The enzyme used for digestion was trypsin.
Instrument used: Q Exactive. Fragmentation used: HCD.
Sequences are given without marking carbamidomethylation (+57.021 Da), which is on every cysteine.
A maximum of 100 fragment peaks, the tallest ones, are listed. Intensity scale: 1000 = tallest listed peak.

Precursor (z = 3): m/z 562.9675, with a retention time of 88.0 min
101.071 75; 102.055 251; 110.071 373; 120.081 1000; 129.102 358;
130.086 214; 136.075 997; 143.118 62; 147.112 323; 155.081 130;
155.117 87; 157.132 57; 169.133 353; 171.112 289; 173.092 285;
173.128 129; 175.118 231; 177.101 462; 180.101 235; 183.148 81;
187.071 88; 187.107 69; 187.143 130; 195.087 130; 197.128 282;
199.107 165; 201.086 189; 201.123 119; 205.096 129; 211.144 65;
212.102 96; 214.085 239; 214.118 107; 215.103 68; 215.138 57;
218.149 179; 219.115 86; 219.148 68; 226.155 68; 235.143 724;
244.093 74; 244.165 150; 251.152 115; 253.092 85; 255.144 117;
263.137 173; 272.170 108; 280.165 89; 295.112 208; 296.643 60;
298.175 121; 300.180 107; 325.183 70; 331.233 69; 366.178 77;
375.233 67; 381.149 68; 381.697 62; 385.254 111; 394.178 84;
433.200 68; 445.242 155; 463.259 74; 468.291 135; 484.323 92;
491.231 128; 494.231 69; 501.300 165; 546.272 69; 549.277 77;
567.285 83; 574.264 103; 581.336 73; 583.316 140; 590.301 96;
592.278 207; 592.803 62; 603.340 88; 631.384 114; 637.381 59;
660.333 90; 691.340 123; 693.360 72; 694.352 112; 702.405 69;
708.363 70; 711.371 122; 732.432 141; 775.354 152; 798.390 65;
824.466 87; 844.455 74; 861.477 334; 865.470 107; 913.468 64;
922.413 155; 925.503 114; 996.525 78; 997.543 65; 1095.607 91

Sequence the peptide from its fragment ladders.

The precursor has m/z 562.9675 and charge 3+, which gives a neutral mass of 1685.881 Da.

y series, C-terminal residue first, counted from water plus a proton (19.018):
y1 147.112: +128.094 = K
y2 218.149: +71.037 = A
y3 331.233: +113.084 = L/I
y4 468.291: +137.058 = H
y5 583.316: +115.025 = D
y6 711.371: +128.055 = Q
y7 824.466: +113.095 = L/I
y8 925.503: +101.037 = T
y10 1095.607: +170.104 = a gap (could be A + V, or G + L/I, in either order)
Mass difference, last y ion to MH+: 591.28 = a stretch that the mass alone does not identify

For the b series, read from the N-terminus and start from a proton (1.007):
b2 199.107: +198.100 = a gap (could be P + T, in either order)
b3 298.175: +99.068 = V
b4 445.242: +147.067 = F
b5 592.278: +147.036 = M(+15.99)
b6 691.340: +99.062 = V

Between the cleavages of b 691.340 and y 925.503, by the precursor mass: 71.05 = A

Result: [198.100 Da]VFM[Oxidation]VATLQDHLAK, incomplete where a mass is shown. Each L may be isoleucine.

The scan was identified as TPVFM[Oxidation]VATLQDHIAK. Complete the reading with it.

TP accounts for the 198.100 gap (calc. 198.100).
Calculated mass 1685.881 Da; observed 1685.881 Da.

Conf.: 99%
Marked peaks: 147.112 y1; 218.149 y2; 331.233 y3; 468.291 y4; 583.316 y5; 711.371 y6; 824.466 y7; 925.503 y8; 463.259 y8^2; 1095.607 y10; 199.107 b2; 298.175 b3; 445.242 b4; 592.278 b5; 691.340 b6; 129.102 y1-H2O; 130.086 y1-NH3; 201.123 y2-NH3; 693.360 y6-H2O; 694.352 y6-NH3; 280.165 b3-H2O; 574.264 b5-H2O; 171.112 a2; 366.178 internal-DHI; 381.149 internal-QDH; 394.178 internal-VFM[Oxidation]; 491.231 internal-PVFM[Oxidation]; 494.231 internal-LQDH; 590.301 internal-PVFM[Oxidation]V; 101.071 imm. Q; 110.071 imm. H; 120.081 imm. F